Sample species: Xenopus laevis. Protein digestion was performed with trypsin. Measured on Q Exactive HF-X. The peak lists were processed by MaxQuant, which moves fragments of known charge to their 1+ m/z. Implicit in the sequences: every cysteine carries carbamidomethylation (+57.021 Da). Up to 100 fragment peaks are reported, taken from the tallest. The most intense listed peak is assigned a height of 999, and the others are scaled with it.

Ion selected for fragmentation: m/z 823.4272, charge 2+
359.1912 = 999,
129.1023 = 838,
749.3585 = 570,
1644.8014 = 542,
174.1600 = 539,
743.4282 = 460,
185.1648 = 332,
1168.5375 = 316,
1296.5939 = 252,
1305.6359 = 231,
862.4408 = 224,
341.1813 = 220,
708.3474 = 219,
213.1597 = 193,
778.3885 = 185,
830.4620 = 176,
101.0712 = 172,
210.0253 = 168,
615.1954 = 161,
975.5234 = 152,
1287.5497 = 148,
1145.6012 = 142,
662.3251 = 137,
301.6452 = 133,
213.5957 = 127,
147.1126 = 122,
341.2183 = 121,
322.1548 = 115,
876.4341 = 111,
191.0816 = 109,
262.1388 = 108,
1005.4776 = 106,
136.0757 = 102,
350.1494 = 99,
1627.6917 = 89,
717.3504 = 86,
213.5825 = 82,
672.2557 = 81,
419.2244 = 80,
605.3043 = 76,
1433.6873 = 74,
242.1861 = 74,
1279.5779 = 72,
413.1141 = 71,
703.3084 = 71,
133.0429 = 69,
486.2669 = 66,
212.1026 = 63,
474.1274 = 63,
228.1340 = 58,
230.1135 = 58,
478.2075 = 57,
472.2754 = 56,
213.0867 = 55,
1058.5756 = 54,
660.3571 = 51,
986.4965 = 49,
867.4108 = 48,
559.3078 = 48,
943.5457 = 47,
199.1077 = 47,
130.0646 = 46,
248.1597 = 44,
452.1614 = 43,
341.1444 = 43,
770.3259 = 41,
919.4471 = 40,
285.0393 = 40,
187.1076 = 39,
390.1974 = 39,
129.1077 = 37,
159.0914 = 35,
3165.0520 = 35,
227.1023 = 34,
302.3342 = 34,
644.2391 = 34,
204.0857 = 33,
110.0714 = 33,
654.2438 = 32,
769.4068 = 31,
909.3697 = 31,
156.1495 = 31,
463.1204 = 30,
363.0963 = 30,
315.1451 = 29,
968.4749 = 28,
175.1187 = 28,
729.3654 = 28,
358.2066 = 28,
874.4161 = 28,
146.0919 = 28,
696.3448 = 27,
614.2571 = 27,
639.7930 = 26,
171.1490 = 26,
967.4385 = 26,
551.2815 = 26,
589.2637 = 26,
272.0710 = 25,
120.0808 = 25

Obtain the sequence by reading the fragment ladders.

The neutral mass calculated from the precursor m/z 823.4272 and charge 2+ is 1644.840 Da.

The y ions, taken from the C-terminus, build up from water plus a proton (19.018):
y1 147.1126: +128.0948 = K
y2 262.1388: +115.0262 = a gap consistent with D
y3 359.1912: +97.0524 = P
y4 472.2754: +113.0842 = L/I
y5 559.3078: +87.0324 = S
y6 660.3571: +101.0493 = T
y8 830.4620: +170.1049 = perhaps A + V, or G + L/I (order unknown)
y9 943.5457: +113.0837 = L/I
y10 1058.5756: +115.0299 = D
y11 1145.6012: +87.0256 = S
y12 1305.6359: +160.0347 = C(+57.02)
y13 1433.6873: +128.0514 = Q
End of the y ladder to MH+: 212.16 = perhaps L/I + V (order unknown)

The b ions, taken from the N-terminus, build up from a proton (1.007):
b2 213.1597: +212.1524 = perhaps L/I + V (order unknown)
b3 341.2183: +128.0586 = Q
b? 703.3084: +362.0901 = an unresolved gap
b? 986.4965: +283.1881 = an unresolved gap

So far the sequence reads [gap 212.1524]QCSDL[gap 170.1049]TSLP[gap 115.0262]K, with masses in place of the unread parts. Mass does not tell L from I, so L stands for either.

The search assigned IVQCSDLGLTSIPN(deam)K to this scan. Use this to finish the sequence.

212.1524: IV, 212.152 by calculation
170.1049: GL, 170.106 by calculation
115.0262: N(deam), 115.027 by calculation
Whole peptide: calculated 1644.839 Da, measured 1644.840.

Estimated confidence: 99%
Ion assignments: 101.0712 imm. Q, 129.1023 y1-H2O, 133.0429 imm. C(cam), 147.1126 y1, 185.1648 a2, 213.1597 b2, 262.1388 y2, 341.1813 y3-H2O, 341.2183 b3, 359.1912 y3, 363.0963 internal CSD, 472.2754 y4, 559.3078 y5, 660.3571 y6, 703.3084 b6, 708.3474 y13-H2O++, 717.3504 y13++, 830.4620 y8, 943.5457 y9, 986.4965 b9, 1058.5756 y10, 1145.6012 y11, 1305.6359 y12, 1433.6873 y13